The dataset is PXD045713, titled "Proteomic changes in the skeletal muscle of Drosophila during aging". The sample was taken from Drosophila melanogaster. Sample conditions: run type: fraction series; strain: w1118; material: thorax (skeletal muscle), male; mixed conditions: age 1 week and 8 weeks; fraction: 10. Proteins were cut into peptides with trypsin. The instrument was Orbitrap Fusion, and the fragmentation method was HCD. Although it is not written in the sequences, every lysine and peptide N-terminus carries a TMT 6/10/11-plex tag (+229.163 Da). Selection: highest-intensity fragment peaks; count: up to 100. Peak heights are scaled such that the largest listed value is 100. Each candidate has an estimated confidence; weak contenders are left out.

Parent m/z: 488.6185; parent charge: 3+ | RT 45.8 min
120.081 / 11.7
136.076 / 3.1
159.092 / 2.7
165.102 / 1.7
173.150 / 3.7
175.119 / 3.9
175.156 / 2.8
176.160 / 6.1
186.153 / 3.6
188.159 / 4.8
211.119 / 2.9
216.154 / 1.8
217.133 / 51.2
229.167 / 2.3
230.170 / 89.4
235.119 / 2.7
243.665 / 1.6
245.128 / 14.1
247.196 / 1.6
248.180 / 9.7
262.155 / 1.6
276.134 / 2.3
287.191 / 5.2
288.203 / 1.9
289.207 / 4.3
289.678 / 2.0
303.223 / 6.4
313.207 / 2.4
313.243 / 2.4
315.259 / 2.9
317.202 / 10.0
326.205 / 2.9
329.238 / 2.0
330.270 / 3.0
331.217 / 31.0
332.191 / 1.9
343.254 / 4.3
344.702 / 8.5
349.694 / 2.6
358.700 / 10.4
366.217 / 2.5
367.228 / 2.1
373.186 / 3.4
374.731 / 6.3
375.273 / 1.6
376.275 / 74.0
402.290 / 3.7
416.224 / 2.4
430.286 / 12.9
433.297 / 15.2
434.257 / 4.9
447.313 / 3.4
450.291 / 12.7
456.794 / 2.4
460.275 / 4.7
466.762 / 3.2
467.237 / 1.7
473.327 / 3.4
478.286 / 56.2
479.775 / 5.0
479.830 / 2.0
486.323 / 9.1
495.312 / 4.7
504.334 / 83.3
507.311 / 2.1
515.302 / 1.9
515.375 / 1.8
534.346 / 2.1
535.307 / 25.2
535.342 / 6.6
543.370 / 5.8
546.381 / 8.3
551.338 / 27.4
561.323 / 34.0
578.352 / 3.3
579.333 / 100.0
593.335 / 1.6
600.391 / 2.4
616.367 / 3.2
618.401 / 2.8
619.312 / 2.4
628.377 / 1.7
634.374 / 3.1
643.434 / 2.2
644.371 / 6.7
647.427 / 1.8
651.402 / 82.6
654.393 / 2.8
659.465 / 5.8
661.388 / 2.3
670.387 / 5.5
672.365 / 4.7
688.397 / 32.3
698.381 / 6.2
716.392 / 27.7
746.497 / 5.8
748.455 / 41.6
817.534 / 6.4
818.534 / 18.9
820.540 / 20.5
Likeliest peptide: TFTHPFQK
Assignment confidence: very strong, 99%
Molecular formula: C64[13C]8H108N14[15N]2O16 | Bond coverage: 7 of 7 | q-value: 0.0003 | Source protein: Calcineurin-like phosphoesterase domain-containing protein (Mpped, Q9VT29) | Protein's organism: Drosophila melanogaster | Precursor neutral mass: 1462.834 Da | Order not fixed by the main ion series: none
Fragment annotation: 120.081: imm. F, 217.133: internal PF-CO, 230.170: intact tag, 235.119: internal HP, 245.128: internal PF, 276.134: internal FQ, 303.223: a1, 326.205: y3++, 331.217: b1, 349.694: b4-H2O++, 358.700: b4++, 366.217: y4-NH3++, 373.186: internal PFQ, 374.731: y4++, 376.275: y1, 450.291: a2, 460.275: b2-H2O, 478.286: b2, 486.323: y2-H2O, 504.334: y2, 551.338: a3, 561.323: b3-H2O, 579.333: b3, 634.374: y3-NH3, 651.402: y3, 688.397: a4, 698.381: b4-H2O, 716.392: b4, 748.455: y4